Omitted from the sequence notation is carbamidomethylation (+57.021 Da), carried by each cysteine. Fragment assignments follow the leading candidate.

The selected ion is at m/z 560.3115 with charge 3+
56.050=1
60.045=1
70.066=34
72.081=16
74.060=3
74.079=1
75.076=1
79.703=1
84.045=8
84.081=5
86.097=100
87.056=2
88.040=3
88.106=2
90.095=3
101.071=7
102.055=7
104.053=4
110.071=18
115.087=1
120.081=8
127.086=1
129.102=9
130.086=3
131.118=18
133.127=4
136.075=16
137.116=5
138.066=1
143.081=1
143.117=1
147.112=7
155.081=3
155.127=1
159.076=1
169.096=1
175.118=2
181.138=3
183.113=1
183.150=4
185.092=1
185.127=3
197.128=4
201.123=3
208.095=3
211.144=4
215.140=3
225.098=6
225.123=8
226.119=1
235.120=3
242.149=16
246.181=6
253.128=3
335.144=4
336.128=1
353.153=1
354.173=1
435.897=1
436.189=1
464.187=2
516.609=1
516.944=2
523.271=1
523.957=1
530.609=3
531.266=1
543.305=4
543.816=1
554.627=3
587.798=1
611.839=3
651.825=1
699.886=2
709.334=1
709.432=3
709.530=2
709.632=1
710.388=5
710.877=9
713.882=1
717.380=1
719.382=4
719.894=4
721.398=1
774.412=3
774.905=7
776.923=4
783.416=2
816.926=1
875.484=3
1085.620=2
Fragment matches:
147.112 y1+ +K
74.060 y1++
246.181 y2+ +V
875.484 y8+
1085.620 y10+ +PL
543.305 y10++
611.839 y11++ +H
719.382 y13++ +QS
783.416 y14++ +Q
242.149 b2+ +LQ
717.380 b13++
129.102 y1-H2O+
130.086 y1-NH3+
710.388 y13-H2O++
710.877 y13-NH3++
774.412 y14-H2O++
774.905 y14-NH3++
225.123 b2-NH3+
523.271 b10-H2O++
587.798 b11-NH3++
554.627 p-NH3+++
159.076 internal-SA
183.113 internal-LS-H2O
183.150 internal-PL-CO
201.123 internal-LS
211.144 internal-PL
225.098 internal-SH
235.120 internal-HP
60.045 immonium S
70.066 immonium P
72.081 immonium V
84.045 immonium Q-NH3
84.081 immonium K-NH3
86.097 immonium L/I
101.071 immonium Q
110.071 immonium H
ID: LQQSHPLSATQIQ[+0.9840]VK
Estimated confidence: 0.50
Could also be: LQQSHPLSATQ[+0.9840]IQVK 0.40
Positional isomers that this scan does not fully resolve.

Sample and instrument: The biological source of the sample is Homo sapiens. The sample: strain: U2OS; material: cells; method: SILAC labelling, Q Exactive. Peptides were generated by digestion with trypsin. Method used for fragmentation: HCD.